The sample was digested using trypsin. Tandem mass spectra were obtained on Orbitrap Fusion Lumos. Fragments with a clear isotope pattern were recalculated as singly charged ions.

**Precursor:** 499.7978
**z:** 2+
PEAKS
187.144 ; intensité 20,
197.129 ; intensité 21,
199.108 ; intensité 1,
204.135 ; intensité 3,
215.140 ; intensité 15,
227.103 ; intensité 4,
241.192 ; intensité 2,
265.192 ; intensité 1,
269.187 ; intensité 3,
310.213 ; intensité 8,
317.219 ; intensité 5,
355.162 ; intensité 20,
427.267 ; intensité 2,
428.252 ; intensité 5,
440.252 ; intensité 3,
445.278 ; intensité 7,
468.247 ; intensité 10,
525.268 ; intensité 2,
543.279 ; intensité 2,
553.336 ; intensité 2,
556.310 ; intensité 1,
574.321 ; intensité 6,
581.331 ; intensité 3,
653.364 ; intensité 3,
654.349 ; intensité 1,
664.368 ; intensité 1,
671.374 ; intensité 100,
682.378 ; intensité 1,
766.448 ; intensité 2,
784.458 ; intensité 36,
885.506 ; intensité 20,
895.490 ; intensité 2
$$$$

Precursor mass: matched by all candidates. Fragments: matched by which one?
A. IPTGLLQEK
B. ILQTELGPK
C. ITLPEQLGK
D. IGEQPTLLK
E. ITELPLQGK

C, which is ITLPEQLGK.

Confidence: 0.99
What each peak is: 187.144 a2; 197.129 b2-H2O; 199.108 internal-PE-CO; 204.135 y2; 215.140 b2; 227.103 internal-PE; 310.213 b3-H2O; 317.219 y3; 355.162 internal-PEQ; 427.267 y4-H2O; 428.252 y4-NH3; 445.278 y4; 468.247 internal-LPEQ; 525.268 internal-PEQLG; 556.310 y5-H2O; 574.321 y5; 653.364 y6-H2O; 654.349 y6-NH3; 664.368 b6-H2O; 671.374 y6; 682.378 b6; 766.448 y7-H2O; 784.458 y7; 885.506 y8